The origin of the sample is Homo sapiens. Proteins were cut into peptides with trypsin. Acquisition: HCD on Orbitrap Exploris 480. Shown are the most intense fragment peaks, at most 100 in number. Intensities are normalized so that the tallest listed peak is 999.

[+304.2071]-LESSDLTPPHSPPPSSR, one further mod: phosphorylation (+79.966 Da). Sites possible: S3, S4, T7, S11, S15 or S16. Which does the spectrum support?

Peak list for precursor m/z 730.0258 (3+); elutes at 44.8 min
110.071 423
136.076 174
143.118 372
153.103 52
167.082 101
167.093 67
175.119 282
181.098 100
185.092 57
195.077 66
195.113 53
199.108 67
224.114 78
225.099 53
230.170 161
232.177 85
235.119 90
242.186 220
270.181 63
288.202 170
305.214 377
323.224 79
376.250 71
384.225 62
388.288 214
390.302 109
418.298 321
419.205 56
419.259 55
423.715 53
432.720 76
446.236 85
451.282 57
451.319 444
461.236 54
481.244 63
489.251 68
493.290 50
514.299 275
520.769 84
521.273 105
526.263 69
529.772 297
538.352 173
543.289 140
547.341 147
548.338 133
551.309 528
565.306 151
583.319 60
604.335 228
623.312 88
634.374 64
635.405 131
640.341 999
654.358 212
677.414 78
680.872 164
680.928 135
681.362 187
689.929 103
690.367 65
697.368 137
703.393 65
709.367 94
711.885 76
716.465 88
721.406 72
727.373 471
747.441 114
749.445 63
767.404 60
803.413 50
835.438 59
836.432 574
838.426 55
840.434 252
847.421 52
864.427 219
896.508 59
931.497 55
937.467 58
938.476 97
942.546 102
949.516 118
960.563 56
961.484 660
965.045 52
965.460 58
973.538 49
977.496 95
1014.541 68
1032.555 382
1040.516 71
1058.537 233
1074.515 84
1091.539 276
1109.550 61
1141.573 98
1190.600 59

On the basis of b4 at 721.406, b5 at 836.432 and b6 at 949.516, the site that fits is T7, not S4. There is a fit between b4 at 721.406, b5 at 836.432 and b6 at 949.516 and T7, and none between b4 at 721.406, b5 at 836.432 and b6 at 949.516 and S3. The site that agrees with y10 2+ at 529.772, y7 at 727.373 and y9 at 961.484 is T7 and not S11. Result: site T7, [+304.2071]-LESSDLT[+79.9663]PPHSPPPSSR.

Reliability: 99%
Peaks accounted for:
110.07 Imm-H
167.08 int(SP-H2O)
175.12 y1
185.09 int(SP)
195.11 int(PP)
225.10 int(HS)
235.12 int(PH)
305.21 intact tag
390.30 a1
418.30 b1
419.21 int(PPHS)
423.72 y8-H2O 2+
432.72 y8 2+
446.24 y4
481.24 y9 2+
520.77 y10-H2O 2+
521.27 y10-H2O 2+ iso1
526.26 y5-NH3
529.77 y10 2+
543.29 y5
547.34 b2
623.31 y6-NH3
634.37 b3
640.34 y6
697.37 precursor-H3PO4 3+
703.39 b4-H2O
709.37 y7-H2O
721.41 b4
727.37 y7
836.43 b5
864.43 y8
931.50 b6-H2O
949.52 b6
961.48 y9
1032.56 b7-H3PO4
1058.54 y10
1141.57 y11-H3PO4